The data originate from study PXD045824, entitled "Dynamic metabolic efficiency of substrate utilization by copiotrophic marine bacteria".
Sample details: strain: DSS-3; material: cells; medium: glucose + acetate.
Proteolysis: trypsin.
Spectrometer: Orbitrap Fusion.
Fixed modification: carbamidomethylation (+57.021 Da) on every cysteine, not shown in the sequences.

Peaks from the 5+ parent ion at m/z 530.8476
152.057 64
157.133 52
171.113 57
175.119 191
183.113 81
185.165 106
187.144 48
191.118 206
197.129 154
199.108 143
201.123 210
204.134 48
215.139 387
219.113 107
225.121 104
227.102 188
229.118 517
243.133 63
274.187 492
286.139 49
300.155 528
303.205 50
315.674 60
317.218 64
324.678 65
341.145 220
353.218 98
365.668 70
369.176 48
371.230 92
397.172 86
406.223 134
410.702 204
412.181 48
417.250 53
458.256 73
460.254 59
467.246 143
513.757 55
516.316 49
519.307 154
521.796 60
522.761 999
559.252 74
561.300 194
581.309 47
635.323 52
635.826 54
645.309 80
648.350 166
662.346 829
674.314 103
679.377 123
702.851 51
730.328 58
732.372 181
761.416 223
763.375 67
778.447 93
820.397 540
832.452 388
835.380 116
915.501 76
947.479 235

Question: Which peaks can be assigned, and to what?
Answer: 303.205 [y3 +GVK] | 417.250 [y4 +N] | 516.316 [y5 +V] | 679.377 [y6 +Y] | 778.447 [y7 +V] | 915.501 [y8 +H] | 458.256 [y8^2] | 732.372 [y14^2] | 645.309 [y18^3] | 674.314 [y19^3 +S] | 219.113 [b2 +FA] | 559.252 [b5 +PEN] | 835.380 [b24^3] | 662.346 [y6-NH3] | 761.416 [y7-NH3] | 191.118 [a2] | 341.145 [internal PEN] | 412.181 [internal APEN]

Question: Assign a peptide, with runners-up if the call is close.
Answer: FAPENASAM(+15.99)DHPGEGHAHVYVNGVK
Estimated probability: 99%
Likely co-fragmented peptide: IDAVTTADVR [z=2] - 175.119 [y1] | 229.118 [b2] | 274.187 [y2] | 300.155 [b3] | 460.254 [y4] | 561.300 [y5] | 832.452 [y8] | 947.479 [y9]